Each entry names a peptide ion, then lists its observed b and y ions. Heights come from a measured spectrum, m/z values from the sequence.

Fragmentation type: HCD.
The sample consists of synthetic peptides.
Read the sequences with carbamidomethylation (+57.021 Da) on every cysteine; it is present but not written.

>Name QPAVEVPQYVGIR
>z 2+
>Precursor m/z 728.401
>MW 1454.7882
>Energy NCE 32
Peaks
175.119 <0.04> y1
226.119 <0.04> b2
297.156 <0.03> b3
345.224 <0.04> y3
416.737 <0.06> y7²⁺
444.293 <0.03> y4
607.356 <0.05> y5
735.415 <0.03> y6
832.468 <1.00> y7
931.536 <0.27> y8
1060.579 <0.35> y9
1159.647 <0.09> y10
1230.684 <0.28> y11

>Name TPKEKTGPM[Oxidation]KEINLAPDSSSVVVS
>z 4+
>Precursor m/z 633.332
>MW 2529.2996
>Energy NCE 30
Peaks
106.050 <0.15> y1
199.108 <0.06> b2
205.118 <0.81> y2
304.187 <0.04> y3
327.203 <0.04> b3
456.245 <0.03> b4
528.620 <0.03> b14³⁺
552.299 <0.21> b15³⁺
584.340 <0.03> b5
584.650 <0.06> b16³⁺
622.321 <0.04> b11²⁺
622.992 <0.35> b17³⁺
652.003 <0.32> b18³⁺
678.863 <0.04> b12²⁺
681.014 <0.25> b19³⁺
685.388 <0.03> b6
692.361 <0.13> y20³⁺
710.025 <0.56> b20³⁺
735.885 <0.04> b13²⁺
742.409 <0.06> b7
743.047 <0.12> b21³⁺
776.070 <0.03> b22³⁺
792.427 <0.13> b14²⁺
810.425 <0.03> y23³⁺
827.945 <1.00> b15²⁺
933.985 <0.06> b17²⁺
977.501 <0.04> b18²⁺
1021.017 <0.04> b19²⁺
1064.533 <0.25> b20²⁺
1114.067 <0.16> b21²⁺
1114.593 <0.16> b10
1654.883 <0.01> b15

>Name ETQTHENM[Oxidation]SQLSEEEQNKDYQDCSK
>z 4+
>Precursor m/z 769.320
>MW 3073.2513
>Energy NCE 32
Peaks
147.113 <0.05> y1
231.098 <0.06> b2
234.145 <0.09> y2
394.175 <0.18> y3
420.678 <0.02> b7²⁺
494.195 <0.08> b8²⁺
509.202 <0.12> y4
537.711 <0.07> b9²⁺
579.248 <0.07> y9²⁺
601.741 <0.05> b10²⁺
637.261 <0.08> y5
643.278 <0.03> y10²⁺
658.283 <0.03> b11²⁺
707.799 <0.13> y11²⁺
726.305 <0.04> b6
772.320 <0.21> y12²⁺
800.324 <0.16> y6
836.841 <0.25> y13²⁺
840.348 <0.06> b7
872.359 <0.11> y21³⁺
880.357 <1.00> y14²⁺
895.363 <0.02> b15²⁺
906.041 <0.03> y22³⁺
915.351 <0.21> y7
936.899 <0.66> y15²⁺
987.384 <0.05> b8
1000.929 <0.07> y16²⁺
1043.446 <0.08> y8
1044.445 <0.11> y17²⁺
1074.416 <0.05> b9
1157.489 <0.12> y9
1202.474 <0.07> b10
1285.548 <0.03> y10

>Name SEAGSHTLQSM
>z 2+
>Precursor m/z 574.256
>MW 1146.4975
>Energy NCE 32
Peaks
150.058 <0.54> y1
217.082 <0.64> b2
237.090 <1.00> y2
288.119 <0.06> b3
365.149 <0.04> y3
478.233 <0.03> y4
499.731 <0.01> b10²⁺
569.231 <0.09> b6
670.279 <0.16> b7
716.340 <0.03> y6
803.372 <0.02> y7
860.393 <0.08> y8
931.430 <0.21> y9
998.454 <0.07> b10

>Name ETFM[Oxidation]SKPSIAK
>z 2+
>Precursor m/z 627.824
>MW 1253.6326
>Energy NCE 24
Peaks
147.113 <0.27> y1
218.150 <0.36> y2
439.244 <0.18> y8²⁺
512.778 <1.00> y9²⁺
515.319 <0.55> y5
563.302 <0.36> y10²⁺
643.414 <0.09> y6
730.446 <0.45> y7
877.481 <0.18> y8
1024.550 <0.18> y9
1037.497 <0.18> b9
1108.534 <0.27> b10

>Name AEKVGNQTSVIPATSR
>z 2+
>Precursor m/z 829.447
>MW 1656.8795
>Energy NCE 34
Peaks
175.119 <0.11> y1
201.087 <0.05> b2
262.151 <0.06> y2
329.182 <0.13> b3
363.199 <0.05> y3
428.250 <0.36> b4
434.236 <0.03> y4
485.272 <0.08> b5
531.289 <0.98> y5
599.315 <0.06> b6
644.373 <0.23> y6
727.373 <0.05> b7
729.407 <0.23> y14²⁺
743.441 <0.11> y7
793.928 <0.03> y15²⁺
830.473 <0.38> y8
931.521 <0.45> y9
1059.579 <0.27> y10
1127.605 <0.03> b11
1173.622 <0.19> y11
1230.644 <1.00> y12
1329.712 <0.41> y13

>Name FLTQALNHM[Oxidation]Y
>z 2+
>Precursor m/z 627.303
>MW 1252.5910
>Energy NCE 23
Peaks
182.081 <0.02> y1
261.160 <0.58> b2
329.117 <0.06> y2
362.207 <0.20> b3
446.703 <0.04> y7²⁺
463.248 <0.02> b8²⁺
466.175 <0.15> y3
490.266 <0.08> b4
497.227 <0.64> y8²⁺
536.766 <0.17> b9²⁺
553.769 <0.10> y9²⁺
561.303 <0.18> b5
580.218 <0.33> y4
674.387 <0.10> b6
693.302 <0.38> y5
764.340 <0.55> y6
788.430 <0.03> b7
892.398 <0.29> y7
925.489 <0.05> b8
993.446 <1.00> y8
1106.530 <0.05> y9

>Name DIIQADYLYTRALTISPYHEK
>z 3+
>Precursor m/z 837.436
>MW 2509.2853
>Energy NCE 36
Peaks
147.113 <0.09> y1
229.118 <1.00> b2
276.155 <0.16> y2
342.202 <0.20> b3
413.214 <0.72> y3
470.261 <0.04> b4
541.298 <0.04> b5
576.278 <0.11> y4
656.325 <0.04> b6
673.330 <0.54> y5
708.386 <0.06> y12²⁺
760.362 <0.41> y6
789.917 <0.14> y13²⁺
846.459 <0.12> y14²⁺
873.446 <0.11> y7
919.488 <0.03> b16²⁺
927.991 <0.27> y15²⁺
974.494 <0.16> y8
985.505 <0.24> y16²⁺
1021.023 <0.38> y17²⁺
1085.052 <0.20> y18²⁺
1087.578 <0.04> y9
1141.594 <0.12> y19²⁺
1158.615 <0.06> y10
1415.764 <0.07> y12
1578.828 <0.04> y13

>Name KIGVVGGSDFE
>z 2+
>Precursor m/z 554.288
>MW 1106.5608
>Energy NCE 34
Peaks
148.060 <1.00> y1
242.186 <0.05> b2
295.129 <0.40> y2
299.208 <0.03> b3
398.276 <0.16> b4
407.227 <0.02> b9²⁺
410.156 <0.01> y3
497.345 <0.16> b5
554.366 <0.05> b6
611.231 <0.02> y6
611.388 <0.03> b7
698.420 <0.03> b8
710.299 <0.03> y7
813.446 <0.47> b9
960.515 <0.11> b10

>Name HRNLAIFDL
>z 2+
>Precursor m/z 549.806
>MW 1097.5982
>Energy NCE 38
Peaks
132.102 <0.14> y1
247.129 <0.18> y2
261.151 <0.25> b4²⁺
294.167 <0.08> b2
296.669 <0.64> b5²⁺
353.211 <0.10> b6²⁺
394.197 <0.01> y3
408.210 <0.06> b3
426.746 <0.03> b7²⁺
484.259 <0.05> b8²⁺
521.294 <0.15> b4
592.331 <1.00> b5
705.415 <0.49> b6
852.484 <0.07> b7
961.547 <0.01> y8
967.511 <0.15> b8

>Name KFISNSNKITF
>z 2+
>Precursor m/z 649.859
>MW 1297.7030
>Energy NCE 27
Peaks
166.086 <0.21> y1
267.134 <1.00> y2
276.171 <0.18> b2
380.218 <0.09> y3
389.255 <0.35> b3
460.253 <0.09> b8²⁺
476.287 <0.09> b4
516.795 <0.71> b9²⁺
567.319 <0.76> b10²⁺
590.330 <0.03> b5
677.362 <0.06> b6
709.388 <0.12> y6
791.405 <0.21> b7
823.431 <0.09> y7
910.463 <0.38> y8
919.500 <0.59> b8
1023.547 <0.38> y9
1032.584 <0.74> b9
1133.631 <0.03> b10
1170.615 <0.29> y10

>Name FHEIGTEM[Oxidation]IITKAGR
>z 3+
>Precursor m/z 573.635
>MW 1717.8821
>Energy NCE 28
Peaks
175.119 <0.03> y1
216.140 <0.02> y4²⁺
232.140 <0.04> y2
266.664 <0.05> y5²⁺
285.135 <0.92> b2
303.178 <0.10> y3
323.206 <0.08> y6²⁺
379.748 <0.03> y7²⁺
407.690 <0.02> b7²⁺
414.177 <0.38> b3
431.272 <0.12> y4
453.266 <0.08> y8²⁺
481.208 <0.09> b8²⁺
517.787 <0.05> y9²⁺
527.261 <0.10> b4
532.320 <0.48> y5
537.750 <0.01> b9²⁺
568.311 <0.12> y10²⁺
584.283 <0.02> b5
596.821 <0.50> y11²⁺
645.404 <0.31> y6
653.363 <0.51> y12²⁺
685.330 <0.03> b6
717.885 <1.00> y13²⁺
758.488 <0.10> y7
786.414 <0.05> y14²⁺
814.373 <0.07> b7
905.524 <0.03> y8
961.408 <0.11> b8
1034.566 <0.02> y9
1074.492 <0.05> b9
1192.635 <0.02> y11